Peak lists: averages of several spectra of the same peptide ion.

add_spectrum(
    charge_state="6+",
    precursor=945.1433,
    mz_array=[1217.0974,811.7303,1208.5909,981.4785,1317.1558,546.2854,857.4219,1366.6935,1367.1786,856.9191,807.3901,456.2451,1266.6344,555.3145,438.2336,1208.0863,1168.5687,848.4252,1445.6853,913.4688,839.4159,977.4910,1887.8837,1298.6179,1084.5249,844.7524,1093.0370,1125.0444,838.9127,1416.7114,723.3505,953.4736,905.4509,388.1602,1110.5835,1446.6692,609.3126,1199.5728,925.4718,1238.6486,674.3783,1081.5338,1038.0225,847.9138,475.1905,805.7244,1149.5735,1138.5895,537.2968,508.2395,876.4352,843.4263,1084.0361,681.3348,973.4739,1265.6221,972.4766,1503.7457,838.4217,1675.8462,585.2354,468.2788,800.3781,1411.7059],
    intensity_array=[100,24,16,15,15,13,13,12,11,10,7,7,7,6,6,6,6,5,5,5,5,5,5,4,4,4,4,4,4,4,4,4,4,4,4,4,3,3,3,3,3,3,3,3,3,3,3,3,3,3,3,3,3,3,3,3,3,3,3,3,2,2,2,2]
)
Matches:
1. SWNSGALTSGVHTFPAVLQSSGLYSLSSVVTVPSSSLGTQTYIC(cam)NVNHKPSNTK [fairly confident, 90%]
PTMs: carbamidomethylation on C44
Molecular formula: C248H390N68O82S
Calculated monoisotopic mass: 5664.8159 Da
Ions assigned:
  546.29 y5
  674.38 y6
  925.47 y8
  1138.59 y10
  1411.71 y12
  1675.85 y14
  838.42 y14^2
  981.48 y17^2
  1038.02 y18^2
  1081.53 y19^2
  1125.04 y20^2
  1168.57 y21^2
  1217.10 y22^2
  811.73 y22^3
  1266.63 y23^2
  844.75 y23^3
  1317.16 y24^2
  1366.69 y25^2
  973.47 y27^3
  388.16 b3
  475.19 b4
  1298.62 b13
  1445.69 b14
  723.35 b14^2
  807.39 b16^2
  856.92 b17^2
  913.47 b18^2
  977.49 b19^2
  1093.04 b22^2
  1149.57 b23^2
  1887.88 y16-NH3
  972.48 y17-H2O^2
  1208.09 y22-H2O^2
  1208.59 y22-NH3^2
  585.24 b6-H2O
  847.91 b17-H2O^2
  848.43 b17-NH3^2
  1084.04 b22-H2O^2
  1084.52 b22-NH3^2
  1265.62 b25-H2O^2
  838.91 y14^2 isotope
  839.42 y14^2 2nd isotope
  857.42 b17^2 isotope
  1367.18 y25^2 isotope
  1446.67 b14 isotope

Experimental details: How were the ions fragmented? By HCD.